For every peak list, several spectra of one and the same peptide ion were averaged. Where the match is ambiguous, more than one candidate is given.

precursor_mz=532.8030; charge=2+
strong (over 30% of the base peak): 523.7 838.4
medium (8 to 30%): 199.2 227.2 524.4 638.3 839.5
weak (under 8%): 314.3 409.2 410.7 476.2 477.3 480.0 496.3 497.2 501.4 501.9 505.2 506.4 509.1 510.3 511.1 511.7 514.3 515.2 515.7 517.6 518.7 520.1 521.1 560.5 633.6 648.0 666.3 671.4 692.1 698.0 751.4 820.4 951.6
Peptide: ILSLDFQTK (firm, 99%)
Modifications: none
Theoretical neutral mass: 1063.5914 Da
Cleavages seen: 4 of 8
Explained peaks: 199.2 a2, 227.2 b2, 314.3 b3, 409.2 b4-H2O, 505.2 y4-H2O, 514.3 a5, 523.7 parent-H2O(2+), 638.3 y5, 671.4 b6-H2O, 751.4 y6, 820.4 y7-H2O, 838.4 y7, 839.5 y7 13C, 951.6 y8

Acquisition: The sample originates from Schizosaccharomyces pombe. Fragmentation type: CID. Fragment masses are of low resolution, good to about 0.5 m/z.